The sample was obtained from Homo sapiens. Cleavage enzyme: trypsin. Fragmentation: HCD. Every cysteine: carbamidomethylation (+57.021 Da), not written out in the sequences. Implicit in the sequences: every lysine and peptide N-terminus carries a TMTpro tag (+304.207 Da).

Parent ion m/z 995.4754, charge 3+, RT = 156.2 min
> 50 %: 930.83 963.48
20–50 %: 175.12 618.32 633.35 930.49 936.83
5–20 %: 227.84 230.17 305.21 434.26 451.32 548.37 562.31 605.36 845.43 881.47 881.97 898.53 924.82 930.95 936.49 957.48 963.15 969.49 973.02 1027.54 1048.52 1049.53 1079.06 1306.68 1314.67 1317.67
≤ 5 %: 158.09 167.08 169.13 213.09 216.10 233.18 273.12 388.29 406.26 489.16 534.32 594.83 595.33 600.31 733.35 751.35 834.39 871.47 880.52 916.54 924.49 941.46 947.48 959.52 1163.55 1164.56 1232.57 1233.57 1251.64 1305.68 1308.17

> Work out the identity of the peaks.
y1 +R 175.12; y5 618.32; y6 +D 733.35; y7 +T 834.39; y8 +L 947.48; y9 +T 1048.52; y10 +D 1163.55; b1 +E 434.26; b2 +Q 562.31; b3 +A 633.35; b5 +PD 845.43; y1-17 158.09; y2-17 273.12; y5-18 600.31; y11-98 1232.57; y13-98^2+ 881.47; b7-98 1027.54; a1 406.26; a2 534.32; a3 605.36; intact tag 305.21; y9 13C 1049.53; y10 13C 1164.56; y11-98 13C 1233.57

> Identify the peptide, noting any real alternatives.
1. EQAPDIS[+79.9663]PKS[+79.9663]DTLTDSQIDR | confident

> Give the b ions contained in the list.
b1, b2, b3 and b5.

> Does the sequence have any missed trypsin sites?
1, namely after K9.